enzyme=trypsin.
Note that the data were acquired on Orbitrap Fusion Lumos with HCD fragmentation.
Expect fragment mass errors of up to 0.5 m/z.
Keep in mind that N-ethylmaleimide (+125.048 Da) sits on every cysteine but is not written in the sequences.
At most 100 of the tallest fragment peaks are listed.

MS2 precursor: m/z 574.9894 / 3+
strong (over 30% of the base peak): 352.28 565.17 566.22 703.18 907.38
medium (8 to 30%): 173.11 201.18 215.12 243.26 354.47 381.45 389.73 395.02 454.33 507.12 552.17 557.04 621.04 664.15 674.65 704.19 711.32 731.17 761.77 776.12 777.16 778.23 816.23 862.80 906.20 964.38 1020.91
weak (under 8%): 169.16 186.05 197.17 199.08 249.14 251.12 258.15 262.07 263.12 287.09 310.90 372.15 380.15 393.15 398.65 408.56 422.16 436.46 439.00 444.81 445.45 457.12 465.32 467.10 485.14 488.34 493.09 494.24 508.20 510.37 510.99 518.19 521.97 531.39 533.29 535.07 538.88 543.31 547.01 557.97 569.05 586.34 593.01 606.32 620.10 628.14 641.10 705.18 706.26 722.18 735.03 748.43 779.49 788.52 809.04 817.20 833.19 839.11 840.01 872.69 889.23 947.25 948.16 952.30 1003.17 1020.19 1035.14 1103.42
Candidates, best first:
#1 LHEIQTGQLPALFQK	firm, 99%
Modifications: none
Mass error: -0.0 ppm
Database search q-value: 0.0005
Precursor neutral mass: 1721.946 Da
Residues whose order the peaks leave open: L1-H2, G7-Q8, F13-K15
Fragment assignments: 422.16 (y3+), 535.07 (y4+), 606.32 (y5+), 703.18 (y6+), 816.23 (y7+), 552.17 (y10++), 251.12 (b2+), 380.15 (b3+), 493.09 (b4+), 621.04 (b5+), 722.18 (b6+), 907.38 (b8+), 454.33 (b8++), 352.28 (y6++ or a3+), 704.19 (y6+ M+1), 817.20 (y7+ M+1)